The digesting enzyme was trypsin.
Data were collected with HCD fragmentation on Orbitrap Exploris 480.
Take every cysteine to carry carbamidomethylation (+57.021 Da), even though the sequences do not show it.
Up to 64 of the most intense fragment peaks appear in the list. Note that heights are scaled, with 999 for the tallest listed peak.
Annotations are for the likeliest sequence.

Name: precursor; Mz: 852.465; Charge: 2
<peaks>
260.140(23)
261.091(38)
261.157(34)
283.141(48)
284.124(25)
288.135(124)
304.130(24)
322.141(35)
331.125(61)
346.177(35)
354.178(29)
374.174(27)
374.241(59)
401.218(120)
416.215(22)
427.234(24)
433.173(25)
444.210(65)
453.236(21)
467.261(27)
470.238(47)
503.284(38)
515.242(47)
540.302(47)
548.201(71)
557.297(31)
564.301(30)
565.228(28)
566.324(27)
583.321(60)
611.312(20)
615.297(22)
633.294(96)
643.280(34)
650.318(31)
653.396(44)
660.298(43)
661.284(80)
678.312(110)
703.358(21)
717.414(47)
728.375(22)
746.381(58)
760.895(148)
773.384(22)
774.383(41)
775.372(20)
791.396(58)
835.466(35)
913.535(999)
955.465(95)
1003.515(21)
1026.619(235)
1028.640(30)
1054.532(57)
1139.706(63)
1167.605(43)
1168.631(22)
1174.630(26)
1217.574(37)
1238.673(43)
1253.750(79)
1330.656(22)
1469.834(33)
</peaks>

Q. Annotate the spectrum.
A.
m/z 261.157: y3
m/z 304.130: b3-H2O
m/z 322.141: b3
m/z 331.125: int(SEN)
m/z 374.241: y4
m/z 433.173: b4-H2O
m/z 444.210: int(SENL)
m/z 503.284: y5
m/z 540.302: int(PVTLE)
m/z 548.201: b5-NH3
m/z 565.228: b5
m/z 650.318: a6
m/z 660.298: b6-H2O
m/z 661.284: b6-NH3
m/z 678.312: b6
m/z 717.414: y7
m/z 773.384: b7-H2O
m/z 791.396: b7
m/z 913.535: y9
m/z 1026.619: y10
m/z 1139.706: y11
m/z 1253.750: y12
m/z 1469.834: y14

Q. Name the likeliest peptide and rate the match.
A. YASENLIPVTLELGGK, probability 0.99